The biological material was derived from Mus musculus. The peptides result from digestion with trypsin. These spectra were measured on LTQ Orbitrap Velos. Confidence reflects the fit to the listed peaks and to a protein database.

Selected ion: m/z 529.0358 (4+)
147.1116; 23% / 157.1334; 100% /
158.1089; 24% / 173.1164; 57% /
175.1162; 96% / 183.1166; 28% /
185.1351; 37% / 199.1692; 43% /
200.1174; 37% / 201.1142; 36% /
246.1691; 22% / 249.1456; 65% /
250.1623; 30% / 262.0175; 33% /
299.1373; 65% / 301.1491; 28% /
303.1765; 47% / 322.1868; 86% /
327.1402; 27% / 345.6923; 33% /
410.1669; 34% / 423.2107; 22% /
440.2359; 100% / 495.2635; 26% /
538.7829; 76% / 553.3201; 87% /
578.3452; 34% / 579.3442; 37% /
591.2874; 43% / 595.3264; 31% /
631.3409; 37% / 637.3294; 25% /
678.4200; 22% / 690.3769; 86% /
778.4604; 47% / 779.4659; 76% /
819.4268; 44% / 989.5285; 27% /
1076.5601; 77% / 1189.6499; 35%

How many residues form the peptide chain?
Residue count: 18.

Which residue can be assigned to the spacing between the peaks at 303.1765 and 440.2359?
It works out to 137.0594, which fits histidine (H) (residue mass 137.0589).

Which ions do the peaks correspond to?
175.1162  y1
303.1765  y2
440.2359  y3
553.3201  y4
690.3769  y5
345.6923  y5 2+
819.4268  y6
989.5285  y8
495.2635  y8 2+
1076.5601  y9
538.7829  y9 2+
1189.6499  y10
595.3264  y10 2+
423.2107  y3-NH3
157.1334  a2
301.1491  internal TAQ

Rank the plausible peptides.
AIYYTAQIISGLEHLHQR [confident, 99%]

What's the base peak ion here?
m/z 157.1334: a2, the first 2 residues (AI), charge 1+, minus CO.